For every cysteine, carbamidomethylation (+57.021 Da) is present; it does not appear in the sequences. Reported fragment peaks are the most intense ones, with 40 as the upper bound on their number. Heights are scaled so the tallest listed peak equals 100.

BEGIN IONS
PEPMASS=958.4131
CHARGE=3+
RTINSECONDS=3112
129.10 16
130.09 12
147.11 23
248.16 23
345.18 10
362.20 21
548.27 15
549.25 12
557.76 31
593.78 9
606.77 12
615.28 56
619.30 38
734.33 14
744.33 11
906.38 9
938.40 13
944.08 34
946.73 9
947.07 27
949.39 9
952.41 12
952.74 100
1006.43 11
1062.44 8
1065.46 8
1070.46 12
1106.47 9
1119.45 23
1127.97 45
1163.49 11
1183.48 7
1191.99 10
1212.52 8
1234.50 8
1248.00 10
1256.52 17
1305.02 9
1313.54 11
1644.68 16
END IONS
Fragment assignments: no assignments
Top hit: unidentified

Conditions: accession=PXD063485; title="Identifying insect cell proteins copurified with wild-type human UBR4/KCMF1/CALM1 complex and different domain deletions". Sample organism: Trichoplusia ni. Recorded for this sample: strain: High Five cells; material: purified recombinant human UBR4/KCMF1/CALM1 complex with copurified insect proteins; extract: HisTrap affinity and size-exclusion purification. Peptides were produced with trypsin as the protease. The peptide ions were fragmented by HCD; the mass spectrometer was Orbitrap Exploris 480.